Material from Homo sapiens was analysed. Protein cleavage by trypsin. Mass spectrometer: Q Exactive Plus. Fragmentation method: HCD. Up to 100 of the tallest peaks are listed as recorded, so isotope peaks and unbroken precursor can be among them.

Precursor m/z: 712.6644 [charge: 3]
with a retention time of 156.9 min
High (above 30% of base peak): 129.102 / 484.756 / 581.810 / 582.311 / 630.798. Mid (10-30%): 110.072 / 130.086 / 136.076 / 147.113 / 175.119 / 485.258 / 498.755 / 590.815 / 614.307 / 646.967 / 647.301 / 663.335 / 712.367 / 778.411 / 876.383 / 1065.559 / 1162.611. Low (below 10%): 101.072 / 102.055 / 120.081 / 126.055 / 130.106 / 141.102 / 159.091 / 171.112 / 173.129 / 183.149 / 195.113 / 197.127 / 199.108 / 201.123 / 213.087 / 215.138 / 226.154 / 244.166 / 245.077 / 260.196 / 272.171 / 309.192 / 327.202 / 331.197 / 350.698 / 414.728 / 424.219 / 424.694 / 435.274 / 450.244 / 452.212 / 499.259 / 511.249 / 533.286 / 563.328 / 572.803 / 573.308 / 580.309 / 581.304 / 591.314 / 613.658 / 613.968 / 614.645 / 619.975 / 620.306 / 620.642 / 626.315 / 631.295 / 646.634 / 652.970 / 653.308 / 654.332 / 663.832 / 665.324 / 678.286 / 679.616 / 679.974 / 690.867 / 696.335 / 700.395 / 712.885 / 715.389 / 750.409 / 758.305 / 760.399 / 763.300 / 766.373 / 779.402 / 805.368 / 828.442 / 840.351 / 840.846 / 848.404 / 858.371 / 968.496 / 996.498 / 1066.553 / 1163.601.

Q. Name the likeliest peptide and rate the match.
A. TPKDS(+79.97)PGIPPS(+79.97)AGAHQLFR 98%

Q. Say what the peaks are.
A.
101.072 Imm-Q
110.072 Imm-H
120.081 Imm-F
171.112 a2
175.119 y1
195.113 internal-PP
199.108 b2
226.154 internal-PK
309.192 b3-H2O
327.202 b3
350.698 y5^2
414.728 y7^2
424.219 b4-H2O
435.274 y3
450.244 y8^2
484.756 y9-H3PO4^2
485.258 y9-H3PO4^2+i
511.249 b5-H3PO4
533.286 y10-H3PO4^2
563.328 y4
581.810 y11-H3PO4^2
582.311 y11-H3PO4^2+i
630.798 y11^2
631.295 y11^2+i
665.324 b7-H3PO4
700.395 y5
715.389 y14-H3PO4^2
763.300 b7
778.411 b8-H3PO4
828.442 y7
858.371 b8-H2O
876.383 b8
968.496 y9-H3PO4
1065.559 y10-H3PO4
1066.553 y10-H3PO4+i
1162.611 y11-H3PO4

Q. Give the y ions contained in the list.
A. y1, y3, y4, y5, y7, y8 and y11.